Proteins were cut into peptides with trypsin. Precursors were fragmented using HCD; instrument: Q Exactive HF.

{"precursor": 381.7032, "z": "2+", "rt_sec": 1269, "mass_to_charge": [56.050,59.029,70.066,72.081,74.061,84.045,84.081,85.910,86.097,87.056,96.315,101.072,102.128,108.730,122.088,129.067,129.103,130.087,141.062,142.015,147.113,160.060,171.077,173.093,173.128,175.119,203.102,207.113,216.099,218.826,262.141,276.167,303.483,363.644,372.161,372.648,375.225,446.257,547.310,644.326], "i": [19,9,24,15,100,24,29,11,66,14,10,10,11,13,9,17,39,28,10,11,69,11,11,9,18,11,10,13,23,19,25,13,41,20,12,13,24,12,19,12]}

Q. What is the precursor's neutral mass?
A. It comes to 761.392 Da, via (m/z − 1.00728) × 2.

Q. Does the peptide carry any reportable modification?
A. No modifications to list.

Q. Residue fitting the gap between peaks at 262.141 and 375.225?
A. The observed gap, 113.084, agrees with the residue mass of leucine or isoleucine (L/I), 113.084.

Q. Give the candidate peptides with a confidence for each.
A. TNTALDK, probability 0.99

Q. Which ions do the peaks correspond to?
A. y1+ at 147.11; y2+ at 262.14; y3+ at 375.23; y5+ at 547.31; b2+ at 216.10; y1-H2O+ at 129.10; y1-NH3+ at 130.09; y6-NH3+ at 644.33; a1+ at 74.06; internal TA at 173.09; Imm-K-NH3 at 84.08; Imm-L/I at 86.10; Imm-N at 87.06

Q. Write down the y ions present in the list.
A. y1, y2, y3 and y5.

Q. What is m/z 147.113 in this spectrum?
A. That peak, m/z 147.113, is y1+: the last residue (K), charge 1+.

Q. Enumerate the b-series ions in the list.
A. b2.

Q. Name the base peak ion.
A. m/z 74.061 is a1+: the first residue (T), charge 1+, minus CO.